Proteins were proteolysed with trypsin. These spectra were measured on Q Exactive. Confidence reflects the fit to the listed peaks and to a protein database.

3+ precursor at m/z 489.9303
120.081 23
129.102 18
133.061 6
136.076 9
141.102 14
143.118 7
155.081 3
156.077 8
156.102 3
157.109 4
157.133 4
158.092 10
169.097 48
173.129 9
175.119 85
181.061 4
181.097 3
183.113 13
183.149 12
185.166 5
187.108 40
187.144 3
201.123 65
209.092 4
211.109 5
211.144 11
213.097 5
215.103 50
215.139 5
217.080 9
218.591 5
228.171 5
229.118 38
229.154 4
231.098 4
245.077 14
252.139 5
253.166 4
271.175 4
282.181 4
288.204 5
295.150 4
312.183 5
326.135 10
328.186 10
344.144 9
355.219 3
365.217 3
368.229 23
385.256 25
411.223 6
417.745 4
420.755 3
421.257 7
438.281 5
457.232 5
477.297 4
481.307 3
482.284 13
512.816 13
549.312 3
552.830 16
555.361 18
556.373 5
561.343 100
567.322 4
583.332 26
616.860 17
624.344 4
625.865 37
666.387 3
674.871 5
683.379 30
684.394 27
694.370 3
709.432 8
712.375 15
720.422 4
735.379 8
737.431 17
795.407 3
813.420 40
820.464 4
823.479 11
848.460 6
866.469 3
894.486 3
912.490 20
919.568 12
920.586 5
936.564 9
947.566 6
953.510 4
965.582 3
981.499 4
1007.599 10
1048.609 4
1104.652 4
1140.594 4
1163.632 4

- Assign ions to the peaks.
  157.11 y1-18, 158.09 y1-17, 175.12 y1, 201.12 a2, 211.11 b2-18, 229.12 b2, 295.15 y2-17, 326.14 internal EVD-18, 328.19 b3, 344.14 internal EVD, 457.23 internal EVDI, 482.28 y4, 583.33 y5, 694.37 y6-18, 712.38 y6, 795.41 y7-18, 813.42 y7, 894.49 y8-18, 912.49 y8, 1140.59 y10

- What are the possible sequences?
  VEVDIVTETGLHR [0.99]